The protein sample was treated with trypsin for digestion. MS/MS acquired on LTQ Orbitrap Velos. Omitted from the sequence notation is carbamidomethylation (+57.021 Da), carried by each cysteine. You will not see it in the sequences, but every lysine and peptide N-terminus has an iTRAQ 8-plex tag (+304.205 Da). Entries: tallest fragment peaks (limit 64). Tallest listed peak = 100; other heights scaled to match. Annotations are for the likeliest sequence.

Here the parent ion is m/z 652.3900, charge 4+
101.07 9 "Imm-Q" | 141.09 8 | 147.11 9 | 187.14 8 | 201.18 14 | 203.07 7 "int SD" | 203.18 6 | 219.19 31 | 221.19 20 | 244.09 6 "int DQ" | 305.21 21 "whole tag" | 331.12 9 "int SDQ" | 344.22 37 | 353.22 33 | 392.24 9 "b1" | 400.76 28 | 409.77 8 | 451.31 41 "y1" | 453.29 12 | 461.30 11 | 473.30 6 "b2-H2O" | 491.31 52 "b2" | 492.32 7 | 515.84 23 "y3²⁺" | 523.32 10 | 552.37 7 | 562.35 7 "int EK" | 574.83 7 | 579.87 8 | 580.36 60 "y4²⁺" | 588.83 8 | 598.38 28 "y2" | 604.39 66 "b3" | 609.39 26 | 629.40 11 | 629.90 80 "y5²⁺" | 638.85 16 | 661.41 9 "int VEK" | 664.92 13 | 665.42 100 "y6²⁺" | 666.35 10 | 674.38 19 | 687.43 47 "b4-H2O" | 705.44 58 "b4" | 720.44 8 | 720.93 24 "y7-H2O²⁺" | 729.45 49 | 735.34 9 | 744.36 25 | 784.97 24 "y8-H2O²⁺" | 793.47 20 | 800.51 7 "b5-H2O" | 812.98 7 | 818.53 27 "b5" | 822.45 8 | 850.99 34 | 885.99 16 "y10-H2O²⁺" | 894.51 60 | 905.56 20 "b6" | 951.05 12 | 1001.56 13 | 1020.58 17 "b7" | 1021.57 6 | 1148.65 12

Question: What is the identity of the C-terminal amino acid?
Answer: Lysine [K].

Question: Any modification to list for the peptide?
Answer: No.

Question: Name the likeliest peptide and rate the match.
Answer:
1. SVITLSDQEAVEKFK: 99%